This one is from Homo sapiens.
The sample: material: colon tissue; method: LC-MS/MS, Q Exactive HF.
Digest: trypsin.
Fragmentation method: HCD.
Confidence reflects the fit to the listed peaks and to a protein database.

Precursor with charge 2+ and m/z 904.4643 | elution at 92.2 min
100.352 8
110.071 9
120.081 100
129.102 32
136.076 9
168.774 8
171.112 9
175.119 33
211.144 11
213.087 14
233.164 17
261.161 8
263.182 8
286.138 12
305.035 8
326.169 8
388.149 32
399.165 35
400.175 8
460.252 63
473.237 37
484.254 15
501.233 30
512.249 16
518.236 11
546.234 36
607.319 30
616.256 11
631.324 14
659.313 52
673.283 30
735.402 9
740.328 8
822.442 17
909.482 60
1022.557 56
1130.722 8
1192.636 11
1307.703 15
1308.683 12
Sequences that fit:
1) [Gln->pyro-Glu]-QEFIDGILSSKFPTSR, 99%
PTMs: cyclisation to pyroglutamate on the N-terminus | Molecular formula: C82H126N20O26 | Explained intensity: 64% | Bonds covered: 11 of 15 | Protein: Dystonin (DST, Q03001)
Matched peaks:
100.352 8 n/a
110.071 9 n/a
120.081 100 immonium F
129.102 32 n/a
136.076 9 n/a
168.774 8 n/a
171.112 9 internal GI
175.119 33 y1
211.144 11 n/a
213.087 14 a2
233.164 17 internal FI-CO
261.161 8 internal FI
263.182 8 n/a
286.138 12 internal IDG
305.035 8 n/a
326.169 8 n/a
388.149 32 b3
399.165 35 n/a
400.175 8 n/a
460.252 63 y4
473.237 37 a4
484.254 15 n/a
501.233 30 b4
512.249 16 n/a
518.236 11 n/a
546.234 36 n/a
607.319 30 y5
616.256 11 b5
631.324 14 n/a
659.313 52 n/a
673.283 30 b6
735.402 9 y6
740.328 8 n/a
822.442 17 y7
909.482 60 y8
1022.557 56 y9
1130.722 8 n/a
1192.636 11 n/a
1307.703 15 y12
1308.683 12 n/a